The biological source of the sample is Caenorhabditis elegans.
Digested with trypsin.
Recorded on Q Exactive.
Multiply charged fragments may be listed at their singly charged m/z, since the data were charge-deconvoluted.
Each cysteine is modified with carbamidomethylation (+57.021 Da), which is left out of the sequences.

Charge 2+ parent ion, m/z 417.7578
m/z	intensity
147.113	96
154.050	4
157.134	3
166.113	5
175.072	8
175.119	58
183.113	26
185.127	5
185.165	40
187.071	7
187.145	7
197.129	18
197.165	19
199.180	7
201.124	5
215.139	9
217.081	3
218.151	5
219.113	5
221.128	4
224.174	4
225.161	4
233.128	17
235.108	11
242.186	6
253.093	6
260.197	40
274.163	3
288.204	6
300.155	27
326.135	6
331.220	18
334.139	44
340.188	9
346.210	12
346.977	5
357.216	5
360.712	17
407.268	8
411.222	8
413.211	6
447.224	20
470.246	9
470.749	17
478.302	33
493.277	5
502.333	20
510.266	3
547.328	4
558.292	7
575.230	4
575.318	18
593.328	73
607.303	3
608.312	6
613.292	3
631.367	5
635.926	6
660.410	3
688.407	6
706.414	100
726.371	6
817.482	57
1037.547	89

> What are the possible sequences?
KLDAFLK
Confidence in the match: 0.99
Alternatives: none

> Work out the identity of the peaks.
147.113 y1, 224.174 b2-H2O, 225.161 b2-NH3, 242.186 b2, 260.197 y2, 300.155 LDA internal, 334.139 DAF internal, 340.188 b3-NH3, 357.216 b3, 407.268 y3, 411.222 b4-NH3, 447.224 LDAF internal, 478.302 y4, 547.328 a5, 558.292 b5-NH3, 575.318 b5, 593.328 y5, 660.410 a6, 688.407 b6, 706.414 y6

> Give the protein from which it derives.
Nucleolar protein dao-5 (dao-5, Q9XVS4), residues 34 to 40.

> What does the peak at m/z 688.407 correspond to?
Ion b6 is the peak at m/z 688.407: the first 6 residues (KLDAFL), charge 1+.

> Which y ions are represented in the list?
y1, y2, y3, y4, y5 and y6.

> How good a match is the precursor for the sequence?
Calculation gives m/z 417.7578, hence an error of -0.1 ppm.